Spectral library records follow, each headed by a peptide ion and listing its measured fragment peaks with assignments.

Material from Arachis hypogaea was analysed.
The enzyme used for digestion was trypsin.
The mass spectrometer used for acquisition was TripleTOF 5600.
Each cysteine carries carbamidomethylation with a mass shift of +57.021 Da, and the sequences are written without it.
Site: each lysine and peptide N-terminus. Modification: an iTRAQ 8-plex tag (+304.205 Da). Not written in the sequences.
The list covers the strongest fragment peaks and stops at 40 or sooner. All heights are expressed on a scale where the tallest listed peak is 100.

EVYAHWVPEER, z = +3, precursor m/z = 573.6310
110.0690 100 imm. H
136.0735 46 imm. Y
138.0347 11
143.1006 15
145.1024 12
158.0902 12 y1-NH3
159.0902 31 imm. W
163.1013 17
175.1190 33 y1
199.1060 14
201.1790 32
203.1823 15
219.1874 13
219.1976 11
304.1576 26 y2
304.1726 11
305.2019 11
305.2180 14
356.1473 12 int PEE
404.2711 12
434.2519 73 b1
451.3120 33
513.2348 12 y4-NH3
530.2524 62 y4
530.2734 24
533.3008 17
533.3189 43 b2
533.3403 15
629.3262 31 y5
668.3736 15
696.3687 24
696.3863 21 b3
696.4061 19
767.4264 81 b4
786.4536 11
815.3875 20
815.4078 44 y6
815.4494 21
904.4863 14 b5
1717.8761 14
ID confidence: 0.99

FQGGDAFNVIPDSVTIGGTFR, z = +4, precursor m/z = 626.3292
136.0736 21
143.0997 21
175.1177 16 y1
185.0911 35
201.1818 30
213.0857 100
219.1939 38
255.0895 24
259.0922 18
300.1168 19 int PDS
305.2120 40 cleaved tag
360.1455 35
360.1629 43
418.2982 17
428.2689 16
451.3173 70
451.3335 15
452.2778 50 b1
459.2298 25
480.2520 23 y4
482.2235 18
537.2828 75 y5
564.3978 43
564.4177 16
580.3420 15 b2
581.3347 18
694.3997 16
751.4086 33 y7
766.4445 28
766.4694 24
792.5060 23
809.4018 38 b5
809.4329 22
880.4443 32 b6
880.4754 28
887.4424 25
1000.5393 16
1141.5558 23 b8
1149.6093 36 y11
1240.6379 28 b9
ID confidence: 0.99

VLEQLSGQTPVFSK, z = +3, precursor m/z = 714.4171
141.0959 9
143.1018 13
145.1015 7
145.1102 5
147.1084 8
169.1329 39 int PV-CO
186.0874 7 int GQ
197.1281 20 int PV
201.1820 27
203.1834 9
213.0873 10
219.1922 19
221.1941 7
240.0975 6
270.1092 6
273.1213 6 int SGQ
287.1346 5 int GQT
305.2112 19 cleaved tag
320.1647 5
371.1937 6 int LEQ
376.2838 9 a1
404.2789 100 b1
451.3185 25 y1
517.3647 54 b2
538.3494 42 y2
646.4064 66 b3
663.4338 11
685.4172 63 y3
746.4681 7 a4
774.4672 94 b4
784.4882 14 y4
881.5380 8
881.5408 61 y5
887.5533 34 b5
956.5683 8 b6-H2O
974.5917 10 b6
1013.5906 7 b7-H2O
1031.6107 6 b7
1159.6530 9 b8
1260.7129 6 b9
ID confidence: 0.99

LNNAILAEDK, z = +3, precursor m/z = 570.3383
141.0915 3
143.1012 5
145.1036 7
147.1077 5
157.1326 5
173.0898 5
185.1261 6
201.0865 5 int AE
201.1824 17
203.1824 6
205.1914 4
219.1930 16
221.1919 5
229.0913 6 int NN
305.2088 10
305.2208 4
418.2959 24 b1
451.3180 24 y1
532.3387 28 b2
566.3461 30 y2
618.3925 3 a3
646.3784 14
646.3829 66 b3
677.3638 4
677.3927 4
689.4232 17 a4
695.3693 12
695.3908 25 y3
716.4177 5
717.4168 25 b4
717.4238 100
766.4261 31 y4
830.4970 5
830.5092 51 b5
831.4927 7
879.4853 7
879.5112 23 y5
879.5389 8
943.5662 4
943.5879 6 b6
ID confidence: 0.99